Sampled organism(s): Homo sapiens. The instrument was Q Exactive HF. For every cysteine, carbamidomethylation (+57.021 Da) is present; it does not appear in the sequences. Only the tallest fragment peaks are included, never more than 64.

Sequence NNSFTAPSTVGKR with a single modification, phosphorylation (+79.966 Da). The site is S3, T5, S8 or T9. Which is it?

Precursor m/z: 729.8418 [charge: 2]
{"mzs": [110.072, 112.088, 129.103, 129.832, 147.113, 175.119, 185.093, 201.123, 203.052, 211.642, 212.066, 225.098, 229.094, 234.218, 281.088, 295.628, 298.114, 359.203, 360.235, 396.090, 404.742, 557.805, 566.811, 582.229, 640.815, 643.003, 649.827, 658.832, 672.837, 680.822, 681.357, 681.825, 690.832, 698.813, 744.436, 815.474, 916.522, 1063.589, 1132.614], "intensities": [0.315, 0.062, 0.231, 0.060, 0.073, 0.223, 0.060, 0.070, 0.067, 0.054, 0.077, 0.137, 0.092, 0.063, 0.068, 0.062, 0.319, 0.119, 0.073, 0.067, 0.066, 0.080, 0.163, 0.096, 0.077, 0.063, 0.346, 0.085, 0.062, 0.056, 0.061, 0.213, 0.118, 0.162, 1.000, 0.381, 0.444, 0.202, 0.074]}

The answer is S3, corresponding to NNS[+79.9663]FTAPSTVGKR. ion(s): b3 at 396.090, y9 at 916.522 and y10 at 1063.589 | fits: S3 | does not fit: T5. The evidence from y7 at 744.436, y8 at 815.474 and y9 at 916.522 fits S3 and not S8. Checked against y7 at 744.436, y8 at 815.474 and y9 at 916.522: S3 fits, no fit for T9.

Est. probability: 99%
Marked peaks:
y7 744.436
y9 916.522
y8 815.474
b3-H3PO4 298.114
y1 175.119
y10 1063.589
y11-H3PO4++ 566.811
b2 229.094
b2-NH3 212.066
y11-H3PO4 1132.614
y3 360.235
TV internal 201.123
b3 396.090
immonium R-NH3 112.088
PS internal 185.093